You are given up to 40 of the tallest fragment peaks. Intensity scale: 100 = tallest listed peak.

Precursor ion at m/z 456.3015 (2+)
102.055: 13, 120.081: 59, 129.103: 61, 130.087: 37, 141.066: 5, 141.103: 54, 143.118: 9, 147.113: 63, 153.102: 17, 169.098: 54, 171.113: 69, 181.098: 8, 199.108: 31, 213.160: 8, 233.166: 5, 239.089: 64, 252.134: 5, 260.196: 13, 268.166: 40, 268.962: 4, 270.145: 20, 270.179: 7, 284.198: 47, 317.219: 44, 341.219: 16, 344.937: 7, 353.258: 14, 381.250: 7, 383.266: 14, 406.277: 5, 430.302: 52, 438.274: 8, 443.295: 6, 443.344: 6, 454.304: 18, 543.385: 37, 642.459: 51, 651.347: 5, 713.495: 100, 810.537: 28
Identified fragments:
ion	m/z
y1-18	129.103
y1-17	130.087
int(PA-28)	141.103
y1	147.113
int(PA)	169.098
a2	171.113
b2-18	181.098
b2	199.108
int(VI)	213.160
b3-18	252.134
y2	260.196
int(PAV)	268.166
b3	270.145
int(AVI)	284.198
y3	317.219
int(PAVI)	381.250
int(VIIG)	383.266
y4	430.302
y5	543.385
y6	642.459
y7	713.495
y8	810.537
Ranked matches:
1. TPAVIIGLK, 0.99
Elemental formula: C43H78N10O11
Intensity explained: 76%
Cleavages seen: 8 of 8
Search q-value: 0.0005
Protein: Peptidase Do (HMPREF9195_00535, A0AA87NSB3)
Position in protein: 444-452

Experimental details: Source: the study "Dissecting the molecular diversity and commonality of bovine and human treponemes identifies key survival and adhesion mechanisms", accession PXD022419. The sample: material: cell pellet. Proteolytic enzyme: trypsin. Instrument used: Q Exactive.